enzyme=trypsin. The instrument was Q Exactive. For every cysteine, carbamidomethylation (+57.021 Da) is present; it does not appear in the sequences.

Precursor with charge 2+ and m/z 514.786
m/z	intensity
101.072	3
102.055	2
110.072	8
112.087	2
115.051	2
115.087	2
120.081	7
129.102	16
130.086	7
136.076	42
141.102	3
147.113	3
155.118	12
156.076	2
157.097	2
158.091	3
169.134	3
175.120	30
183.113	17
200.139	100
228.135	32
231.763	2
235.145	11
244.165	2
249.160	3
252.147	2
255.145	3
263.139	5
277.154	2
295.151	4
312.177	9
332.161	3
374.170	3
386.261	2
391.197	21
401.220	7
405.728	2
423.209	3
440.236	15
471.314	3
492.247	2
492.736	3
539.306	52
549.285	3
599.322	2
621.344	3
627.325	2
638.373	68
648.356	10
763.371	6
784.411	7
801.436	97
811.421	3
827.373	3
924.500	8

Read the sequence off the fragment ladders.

For precursor m/z 514.786 and charge 2+: neutral mass 1027.557 Da.

y series from the C-terminal end, starting value H2O + H+ (19.018):
y1 175.120: +156.102 = R
y2 312.177: +137.057 = H
y3 440.236: +128.059 = Q
y4 539.306: +99.070 = V
y5 638.373: +99.067 = V
y6 801.436: +163.063 = Y
Subtract the last y ion from the whole peptide (MH+): 227.13 = possibly A + R, or L/I + N, or Q + V (order not shown)

b series, N-terminal residue first, counted from a proton (1.007):
b2 228.135: +227.128 = possibly A + R, or L/I + N, or Q + V (order not shown)
b3 391.197: +163.062 = Y

Together the steps give [227.128 Da]YVVQHR, with each open stretch written as its mass.

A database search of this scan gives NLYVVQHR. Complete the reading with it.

NL accounts for the 227.128 gap (calc. 227.127).
Total: 1027.556 Da calculated, 1027.557 Da from the precursor.

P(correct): 0.99
Peaks accounted for: 200.14 is a2; 801.44 is y6; 638.37 is y5; 539.31 is y4; 136.08 is imm(Y); 228.14 is b2; 175.12 is y1; 391.20 is b3; 440.24 is y3; 235.15 is internal YV-CO; 312.18 is y2; 110.07 is imm(H); 784.41 is y6-NH3; 401.22 is y6²⁺; 263.14 is internal YV; 295.15 is y2-NH3; 249.16 is internal LY-CO; 621.34 is y5-NH3; 101.07 is imm(Q); 158.09 is y1-NH3; 423.21 is y3-NH3; 374.17 is b3-NH3; 277.15 is internal LY; 112.09 is imm(R-NH3)